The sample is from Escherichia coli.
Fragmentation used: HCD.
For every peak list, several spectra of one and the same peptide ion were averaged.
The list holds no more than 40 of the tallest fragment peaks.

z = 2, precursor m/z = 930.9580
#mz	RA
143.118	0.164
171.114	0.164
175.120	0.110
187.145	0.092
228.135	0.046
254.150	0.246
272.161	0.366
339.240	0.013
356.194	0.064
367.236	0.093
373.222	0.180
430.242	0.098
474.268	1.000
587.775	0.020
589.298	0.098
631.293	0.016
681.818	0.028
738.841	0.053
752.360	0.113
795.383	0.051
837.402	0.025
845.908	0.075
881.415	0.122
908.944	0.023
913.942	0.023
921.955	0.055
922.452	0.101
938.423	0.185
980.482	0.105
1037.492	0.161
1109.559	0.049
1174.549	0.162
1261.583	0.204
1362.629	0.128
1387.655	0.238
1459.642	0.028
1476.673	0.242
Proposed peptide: GITINTSH(cam)VEYDTPTR
How sure: uncertain
Other candidates: GITINTSHVE(cam)YDTPTR, uncertain
The peaks do not settle the modification site.
Identified fragments, taking the likeliest candidate: 175.120 -> y1+, 373.222 -> y3+, 474.268 -> y4+, 589.298 -> y5+, 752.360 -> y6+, 1174.549 -> y9+, 587.775 -> y9++, 1261.583 -> y10+, 631.293 -> y10++, 1362.629 -> y11+, 681.818 -> y11++, 1476.673 -> y12+, 738.841 -> y12++, 795.383 -> y13++, 845.908 -> y14++, 171.114 -> b2+, 272.161 -> b3+, 1109.559 -> b10+, 1387.655 -> b12+, 356.194 -> y3-NH3+, 1459.642 -> y12-NH3+, 837.402 -> y14-NH3++, 254.150 -> b3-H2O+, 367.236 -> b4-H2O+, 143.118 -> a2+, 921.955 -> prec-H2O++, 922.452 -> prec-NH3++, 228.135 -> IN internal